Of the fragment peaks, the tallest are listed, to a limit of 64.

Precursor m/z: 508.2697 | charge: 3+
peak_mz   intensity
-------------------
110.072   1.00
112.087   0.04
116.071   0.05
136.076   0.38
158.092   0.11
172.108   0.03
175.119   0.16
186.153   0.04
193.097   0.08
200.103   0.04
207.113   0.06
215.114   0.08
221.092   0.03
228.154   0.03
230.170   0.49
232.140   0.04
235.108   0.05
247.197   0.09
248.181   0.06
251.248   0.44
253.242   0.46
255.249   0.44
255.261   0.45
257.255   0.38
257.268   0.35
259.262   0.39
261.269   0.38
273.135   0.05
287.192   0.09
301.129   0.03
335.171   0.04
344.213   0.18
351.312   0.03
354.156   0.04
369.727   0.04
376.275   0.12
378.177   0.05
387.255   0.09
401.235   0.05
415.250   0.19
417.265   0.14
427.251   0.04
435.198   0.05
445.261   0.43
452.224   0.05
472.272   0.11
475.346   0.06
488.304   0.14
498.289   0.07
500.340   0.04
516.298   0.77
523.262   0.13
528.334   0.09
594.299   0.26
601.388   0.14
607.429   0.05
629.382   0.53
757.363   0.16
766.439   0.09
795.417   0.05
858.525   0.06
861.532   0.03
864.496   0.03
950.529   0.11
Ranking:
1. (tmt)-NTALHYAAGYGR (very high)
Modified residues: a TMT 6/10/11-plex tag on the N-terminus
Molecular formula: C65[13C]4H104N19[15N]O19
Theoretical neutral mass: 1521.7891 Da
Error: -1.2 ppm
Bond coverage: 10 of 11
Source protein: STI1/HOP DP domain-containing protein (KIW84_056463, A0A9D4X3A9)
Residues: 290-301
Neutral mass: 1521.787 Da
Ions assigned: 110.072 is immonium H, 112.087 is immonium R-NH3, 136.076 is immonium Y, 158.092 is y1-NH3, 175.119 is y1, 193.097 is internal GY-CO, 200.103 is internal AAG, 207.113 is internal YA-CO, 215.114 is y2-NH3, 221.092 is internal GY, 230.170 is whole tag, 232.140 is y2, 235.108 is internal YA, 273.135 is internal HY-CO, 301.129 is internal HY, 344.213 is b1, 378.177 is y3-NH3, 417.265 is a2, 427.251 is b2-H2O, 435.198 is y4-NH3, 445.261 is b2, 452.224 is y4, 488.304 is a3, 498.289 is b3-H2O, 516.298 is b3, 523.262 is y5, 594.299 is y6, 601.388 is a4, 629.382 is b4, 757.363 is y7, 766.439 is b5

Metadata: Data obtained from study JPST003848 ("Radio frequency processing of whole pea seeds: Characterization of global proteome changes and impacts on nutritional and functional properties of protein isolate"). Taxon: Lathyrus oleraceus subsp. oleraceus. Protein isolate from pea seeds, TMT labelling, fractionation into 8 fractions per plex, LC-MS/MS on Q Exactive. Conditions of this sample: material: seed protein isolate. Protease: trypsin. The mass spectrometer was Q Exactive.